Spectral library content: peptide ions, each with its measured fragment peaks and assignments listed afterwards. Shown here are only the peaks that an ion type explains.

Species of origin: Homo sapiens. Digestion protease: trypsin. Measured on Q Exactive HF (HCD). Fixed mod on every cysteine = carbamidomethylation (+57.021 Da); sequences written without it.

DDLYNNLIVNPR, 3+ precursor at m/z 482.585
1. 136.08 [276] <imm Y>
2. 175.12 [198] <y1>
3. 185.17 [110] <internal-IV-CO>
4. 203.07 [70] <a2>
5. 213.16 [79] <internal-IV>
6. 231.06 [114] <b2>
7. 255.14 [213] <y2-NH3>
8. 272.17 [142] <y2>
9. 344.15 [132] <b3>
10. 369.19 [79] <y3-NH3>
11. 386.22 [130] <y3>
12. 485.28 [999] <y4>
13. 598.37 [616] <y5>
How sure: 99%

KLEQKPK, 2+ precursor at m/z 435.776
1. 129.10 [353] <y1-H2O>
2. 130.09 [306] <y1-NH3>
3. 147.11 [538] <y1>
4. 242.15 [153] <y4-NH3++>
5. 314.19 [343] <b5++>
6. 343.23 [121] <a3>
7. 371.23 [219] <b3>
8. 471.29 [171] <a4>
9. 481.28 [214] <b4-H2O>
10. 482.26 [108] <b4-NH3>
11. 499.29 [204] <b4>
12. 609.37 [85] <b5-H2O>
13. 610.36 [116] <b5-NH3>
14. 627.38 [999] <b5>
How sure: 90%